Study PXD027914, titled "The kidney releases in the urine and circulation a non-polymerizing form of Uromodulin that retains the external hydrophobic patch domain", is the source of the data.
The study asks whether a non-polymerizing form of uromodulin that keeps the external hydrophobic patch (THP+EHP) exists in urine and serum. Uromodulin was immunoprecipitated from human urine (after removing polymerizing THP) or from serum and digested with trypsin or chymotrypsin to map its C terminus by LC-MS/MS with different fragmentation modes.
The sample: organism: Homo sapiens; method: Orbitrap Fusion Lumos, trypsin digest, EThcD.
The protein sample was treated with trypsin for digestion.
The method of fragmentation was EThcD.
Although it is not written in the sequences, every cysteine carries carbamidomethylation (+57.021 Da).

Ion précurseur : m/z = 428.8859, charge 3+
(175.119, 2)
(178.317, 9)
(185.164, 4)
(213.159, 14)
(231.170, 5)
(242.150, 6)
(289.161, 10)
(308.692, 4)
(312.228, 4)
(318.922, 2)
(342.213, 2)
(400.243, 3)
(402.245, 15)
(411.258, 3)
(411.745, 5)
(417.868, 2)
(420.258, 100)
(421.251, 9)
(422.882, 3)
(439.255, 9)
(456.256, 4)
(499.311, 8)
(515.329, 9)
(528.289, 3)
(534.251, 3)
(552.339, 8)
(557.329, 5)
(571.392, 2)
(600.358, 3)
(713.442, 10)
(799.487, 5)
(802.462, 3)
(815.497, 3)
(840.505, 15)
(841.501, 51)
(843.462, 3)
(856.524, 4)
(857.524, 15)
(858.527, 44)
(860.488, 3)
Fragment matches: y9++ = 528.289, c5 = 534.251, prec-H2O+++ = 422.882
Rank 1: NDTVSEIIEHK (confidence 60%); or other (confidence 40%)
Neutral mass: 1283.636 Da